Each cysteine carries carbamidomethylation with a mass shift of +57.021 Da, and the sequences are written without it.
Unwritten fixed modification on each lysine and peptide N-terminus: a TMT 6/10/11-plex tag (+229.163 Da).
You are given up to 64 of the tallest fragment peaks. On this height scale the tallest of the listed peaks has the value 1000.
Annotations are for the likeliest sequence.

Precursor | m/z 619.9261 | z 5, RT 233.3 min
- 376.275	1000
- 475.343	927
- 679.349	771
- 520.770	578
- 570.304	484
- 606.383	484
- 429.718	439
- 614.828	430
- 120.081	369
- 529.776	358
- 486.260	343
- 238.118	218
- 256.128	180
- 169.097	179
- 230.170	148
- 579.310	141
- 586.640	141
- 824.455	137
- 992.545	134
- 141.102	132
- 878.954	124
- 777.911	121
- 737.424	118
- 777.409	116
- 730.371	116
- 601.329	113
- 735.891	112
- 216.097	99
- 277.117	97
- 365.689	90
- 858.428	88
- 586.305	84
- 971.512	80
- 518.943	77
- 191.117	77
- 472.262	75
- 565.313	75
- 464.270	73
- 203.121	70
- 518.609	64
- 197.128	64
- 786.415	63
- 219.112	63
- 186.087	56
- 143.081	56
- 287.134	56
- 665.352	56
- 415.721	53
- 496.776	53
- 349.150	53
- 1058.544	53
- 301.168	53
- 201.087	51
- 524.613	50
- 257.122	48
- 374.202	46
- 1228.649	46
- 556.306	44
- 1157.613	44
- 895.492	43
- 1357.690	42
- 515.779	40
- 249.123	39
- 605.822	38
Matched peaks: 376.275 -> y1 +K | 475.343 -> y2 +V | 606.383 -> y3 +M | 737.424 -> y4 +M | 824.455 -> y5 +S | 895.492 -> y6 +A | 992.545 -> y7 +P | 496.776 -> y7++ | 464.270 -> b2 +AY | 601.329 -> b3 +H | 301.168 -> b3++ | 730.371 -> b4 +E | 365.689 -> b4++ | 858.428 -> b5 +Q | 429.718 -> b5++ | 971.512 -> b6 +L | 486.260 -> b6++ | 1058.544 -> b7 +S | 529.776 -> b7++ | 1157.613 -> b8 +V | 579.310 -> b8++ | 1228.649 -> b9 +A | 614.828 -> b9++ | 1357.690 -> b10 +E | 679.349 -> b10++ | 735.891 -> b11++ +I | 786.415 -> b12++ +T | 878.954 -> b14++ +NA | 520.770 -> b7-H2O++ | 570.304 -> b8-H2O++ | 605.822 -> b9-H2O++ | 777.409 -> b12-H2O++ | 141.102 -> internal-PA-CO | 143.081 -> internal-AA | 169.097 -> internal-PA | 186.087 -> internal-NA | 191.117 -> internal-AF-CO | 201.087 -> internal-AE | 216.097 -> internal-TN | 219.112 -> internal-AF | 238.118 -> internal-PAS-H2O | 249.123 -> internal-FE-CO | 256.128 -> internal-PAS | 257.122 -> internal-NAA | 277.117 -> internal-FE | 287.134 -> internal-TNA | 120.081 -> immonium F | 230.170 -> whole tag | 777.911 -> b12-H2O++ M+1
Peptide call: AYHEQLSVAEITNAAFEPASMMVK, firm, 99%
Modified residues: only the fixed ones
Molecular formula: C132[13C]8H221N31[15N]2O41S2
Precursor error: +2.2 ppm
Backbone bonds with an ion: 19 of 23
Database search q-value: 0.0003
Order taken from the database: A1-Y2, N13-A14, A15-E17

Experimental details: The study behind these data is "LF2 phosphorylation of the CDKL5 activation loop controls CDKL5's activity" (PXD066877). Sampled organism(s): Chlamydomonas reinhardtii. Flagella proteins separated by SDS-PAGE, in-gel trypsin digestion, TMT 6-plex labelling, high-pH reversed-phase fractionation (8 fractions) or Fe-NTA phosphopeptide enrichment; nanoLC C18 on Q Exactive Plus or Orbitrap Fusion. Sample conditions: method: TMT 6-plex, Q Exactive Plus. Digestion was done with trypsin. Fragmentation used: HCD.